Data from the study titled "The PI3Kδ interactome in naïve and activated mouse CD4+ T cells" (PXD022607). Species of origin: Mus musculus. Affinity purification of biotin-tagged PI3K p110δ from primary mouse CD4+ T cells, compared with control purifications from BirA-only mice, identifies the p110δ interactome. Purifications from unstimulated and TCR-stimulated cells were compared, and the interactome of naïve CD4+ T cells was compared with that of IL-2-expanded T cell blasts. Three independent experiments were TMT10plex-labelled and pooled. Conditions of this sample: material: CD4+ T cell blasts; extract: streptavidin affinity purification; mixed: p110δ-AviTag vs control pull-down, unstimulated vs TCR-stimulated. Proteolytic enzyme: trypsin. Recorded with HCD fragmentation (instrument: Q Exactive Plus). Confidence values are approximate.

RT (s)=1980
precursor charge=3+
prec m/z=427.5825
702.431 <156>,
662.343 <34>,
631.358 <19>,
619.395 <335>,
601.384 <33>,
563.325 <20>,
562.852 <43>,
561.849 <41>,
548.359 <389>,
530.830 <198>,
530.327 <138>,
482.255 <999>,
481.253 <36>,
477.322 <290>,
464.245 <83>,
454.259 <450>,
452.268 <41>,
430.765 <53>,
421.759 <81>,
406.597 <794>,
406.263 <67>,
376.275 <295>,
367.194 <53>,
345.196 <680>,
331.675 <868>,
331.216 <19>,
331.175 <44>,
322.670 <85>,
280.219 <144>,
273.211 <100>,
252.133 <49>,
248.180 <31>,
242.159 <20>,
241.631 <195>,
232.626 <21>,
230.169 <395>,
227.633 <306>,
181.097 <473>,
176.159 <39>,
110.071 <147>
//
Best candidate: [TMT6plex]-DHPT[Dehydrated]AATK[TMT6plex]
Est. probability: 0.90
Alternatives: none
Modifications: a TMT 6/10/11-plex tag on the N-terminus, dehydration on T4 and a TMT 6/10/11-plex tag on K8
Monoisotopic mass: 1279.7290 Da
Share of listed intensity explained: 73%
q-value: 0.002
Observed mass: 1279.726 Da
Order taken from the database: none
Annotated peaks: 110.07 Imm-H; 181.10 int. PT[Dehydrated]; 230.17 whole tag; 232.63 b2-H2O++; 241.63 b2++; 252.13 int. PT[Dehydrated]A; 322.67 b4-H2O++; 331.68 b4++; 345.20 b1+; 367.19 b5++; 376.28 y1+; 454.26 a2+; 464.25 b2-H2O+; 477.32 y2+; 482.26 b2+; 548.36 y3+; 601.38 y4-H2O+; 619.40 y4+; 662.34 b4+; 702.43 y5+